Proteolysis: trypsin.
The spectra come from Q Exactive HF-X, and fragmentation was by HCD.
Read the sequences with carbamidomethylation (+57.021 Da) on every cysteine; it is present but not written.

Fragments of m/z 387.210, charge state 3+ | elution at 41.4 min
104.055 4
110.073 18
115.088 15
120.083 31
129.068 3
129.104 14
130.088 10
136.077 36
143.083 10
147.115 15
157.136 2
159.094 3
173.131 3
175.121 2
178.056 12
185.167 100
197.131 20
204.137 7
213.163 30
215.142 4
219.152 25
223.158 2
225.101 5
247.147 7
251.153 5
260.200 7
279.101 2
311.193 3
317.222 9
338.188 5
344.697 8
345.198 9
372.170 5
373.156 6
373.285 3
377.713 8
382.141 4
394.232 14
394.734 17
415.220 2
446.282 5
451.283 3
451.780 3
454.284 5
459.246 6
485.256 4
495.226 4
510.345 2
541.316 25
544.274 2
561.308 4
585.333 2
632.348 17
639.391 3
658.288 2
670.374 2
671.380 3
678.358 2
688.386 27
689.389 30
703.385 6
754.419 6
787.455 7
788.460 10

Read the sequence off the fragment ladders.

The precursor m/z of 387.210 at charge 3+ translates to a neutral mass of 1158.608 Da.

y ions: C-terminus first, starting mass water plus a proton (19.018):
y1 147.115: +128.097 = K
y2 260.200: +113.085 = L/I
y3 373.285: +113.085 = L/I
y4 510.345: +137.060 = H
y5 639.391: +129.046 = E
y6 754.419: +115.028 = D
Spacing between the final y ion and MH+: 405.20 = unidentified residues

The steps fix [gap 405.20]DEHLLK, where a mass stands for residues that they leave open. L stands for leucine or isoleucine, which have the same mass.

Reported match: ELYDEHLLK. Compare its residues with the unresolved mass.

ELY weighs 405.190, for the gap of 405.20.
Peptide mass: 1158.592 Da (calculated).

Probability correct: 0.99
Ions assigned: 147.115: y1, 260.200: y2, 373.285: y3, 510.345: y4, 639.391: y5, 754.419: y6, 377.713: y6++, 459.246: y7++, 129.104: y1-H2O, 130.088: y1-NH3, 311.193: y5-H2O++, 215.142: a2, 110.073: imm(H), 136.077: imm(Y)
Looks chimeric with: AAADWLK (2+, m/z 387.72): 143.083: b2, 446.282: y3, 561.308: y4, 632.348: y5, 703.385: y6